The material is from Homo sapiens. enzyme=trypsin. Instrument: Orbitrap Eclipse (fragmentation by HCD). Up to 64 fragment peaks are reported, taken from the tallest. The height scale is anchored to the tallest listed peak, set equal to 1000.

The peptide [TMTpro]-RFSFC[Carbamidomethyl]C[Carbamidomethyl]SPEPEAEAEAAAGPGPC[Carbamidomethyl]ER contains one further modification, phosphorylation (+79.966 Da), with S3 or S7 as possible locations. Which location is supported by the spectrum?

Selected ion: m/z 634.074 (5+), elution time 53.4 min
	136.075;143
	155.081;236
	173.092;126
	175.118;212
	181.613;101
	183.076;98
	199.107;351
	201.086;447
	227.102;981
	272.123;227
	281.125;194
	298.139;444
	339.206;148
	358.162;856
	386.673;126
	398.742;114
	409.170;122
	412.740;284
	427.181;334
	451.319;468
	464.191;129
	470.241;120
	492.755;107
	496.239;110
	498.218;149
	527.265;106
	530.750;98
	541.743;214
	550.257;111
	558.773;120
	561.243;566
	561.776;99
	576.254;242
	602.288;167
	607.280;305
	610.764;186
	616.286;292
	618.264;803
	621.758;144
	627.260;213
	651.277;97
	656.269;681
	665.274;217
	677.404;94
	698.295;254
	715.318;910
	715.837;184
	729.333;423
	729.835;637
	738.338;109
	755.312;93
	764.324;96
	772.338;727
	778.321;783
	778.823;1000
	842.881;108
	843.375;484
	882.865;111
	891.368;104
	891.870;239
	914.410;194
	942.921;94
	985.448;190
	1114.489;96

The peptide is [TMTpro]-RFS[Phospho]FC[Carbamidomethyl]C[Carbamidomethyl]SPEPEAEAEAAAGPGPC[Carbamidomethyl]ER, with the modification on S3. Checked against b5^2 at 541.743 and b6^2 at 621.758: S3 fits, no fit for S7.

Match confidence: very high, 99%
What each peak is: 778.823 is b9^2 isotope; 227.102 is internal-PE; 715.318 is y6; 358.162 is y6^2; 618.264 is y5; 778.321 is b9^2; 772.338 is y7; 656.269 is b7-18^2; 729.835 is b9-98^2 isotope; 561.243 is y4; 843.375 is y8; 201.086 is internal-EA; 298.139 is internal-PEA; 729.333 is b9-98^2; 199.107 is internal-PE-28; 427.181 is internal-EPEA; 616.286 is b7-98^2; 412.740 is b4-98^2; 698.295 is y6-17; 155.081 is internal-GP; 272.123 is y4-18^2; 665.274 is b7^2; 541.743 is b5^2; 627.260 is internal-PEAEAE; 175.118 is y1; 281.125 is y4^2; 914.410 is y9; 985.448 is y10; 498.218 is internal-PEAEA; 339.206 is b3-98^2; 621.758 is b6^2; 464.191 is y3; 386.673 is y7^2; 173.092 is internal-EA-28; 492.755 is b5-98^2; 891.368 is b11^2; 183.076 is internal-EA-18; 1114.489 is y11; 677.404 is b3-98; 755.312 is y7-17